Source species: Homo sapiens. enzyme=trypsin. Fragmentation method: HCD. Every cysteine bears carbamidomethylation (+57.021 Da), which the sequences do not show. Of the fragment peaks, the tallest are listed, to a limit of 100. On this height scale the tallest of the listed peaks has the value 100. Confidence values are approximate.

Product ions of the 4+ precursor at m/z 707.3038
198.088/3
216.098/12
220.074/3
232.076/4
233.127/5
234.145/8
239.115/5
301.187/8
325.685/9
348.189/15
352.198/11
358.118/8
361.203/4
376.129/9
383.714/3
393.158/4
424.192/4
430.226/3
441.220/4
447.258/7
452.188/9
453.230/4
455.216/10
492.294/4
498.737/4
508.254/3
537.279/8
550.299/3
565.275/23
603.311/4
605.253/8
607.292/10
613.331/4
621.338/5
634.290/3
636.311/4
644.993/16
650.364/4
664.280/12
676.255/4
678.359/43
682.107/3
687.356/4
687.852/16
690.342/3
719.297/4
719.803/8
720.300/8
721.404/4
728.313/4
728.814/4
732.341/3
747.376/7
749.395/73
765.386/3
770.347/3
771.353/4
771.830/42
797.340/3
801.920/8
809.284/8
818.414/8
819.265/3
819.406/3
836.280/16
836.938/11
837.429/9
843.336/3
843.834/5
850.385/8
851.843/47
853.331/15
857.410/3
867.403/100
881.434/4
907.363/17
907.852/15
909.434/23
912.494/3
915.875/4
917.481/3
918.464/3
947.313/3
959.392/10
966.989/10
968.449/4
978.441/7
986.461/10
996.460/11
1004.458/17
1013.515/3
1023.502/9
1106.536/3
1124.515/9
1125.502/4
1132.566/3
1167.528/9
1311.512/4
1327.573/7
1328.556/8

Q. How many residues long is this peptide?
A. Residues: 24.

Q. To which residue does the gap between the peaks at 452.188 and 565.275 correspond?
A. Difference 113.087, in line with leucine or isoleucine (L/I) (residue mass 113.084).

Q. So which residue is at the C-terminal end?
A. Residue: lysine (K).

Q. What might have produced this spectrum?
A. GAEGHLLACSQCSQCYHPYCVNSK
P(correct): 0.99

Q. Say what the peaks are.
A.
int SQ-H2O 198.088
int SQ 216.098
int AC 232.076
y2 234.145
y3 348.189
int CSQ-H2O 358.118
int CSQ 376.129
a5 424.192
y4-NH3 430.226
y4 447.258
b5 452.188
b9++ 455.216
b10++ 498.737
a6 537.279
b6 565.275
y5 607.292
a7 650.364
y10++ 664.280
b7 678.359
y11-H2O++ 719.297
y11-NH3++ 719.803
y11-NH3++ iso1 720.300
a8 721.404
y11++ 728.313
y11++ iso1 728.814
b8 749.395
y6 770.347
y12++ 771.830
y13-NH3++ 843.336
y13-NH3++ iso1 843.834
y7-NH3 850.385
y13++ 851.843
y7 867.403
a9 881.434
y14-NH3++ 907.363
b9 909.434
y14++ 915.875
y15++ 959.392
b10-H2O 978.441
y8-H2O 986.461
b10 996.460
y8 1004.458
b11 1124.515
y9 1167.528
y10 1327.573

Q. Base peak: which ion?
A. Peak at m/z 867.403, assigned y7: the last 7 residues (PYCVNSK), charge 1+.

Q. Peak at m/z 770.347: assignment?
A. The ion y6 gives the peak at m/z 770.347; it corresponds to the last 6 residues (YCVNSK), charge 1+.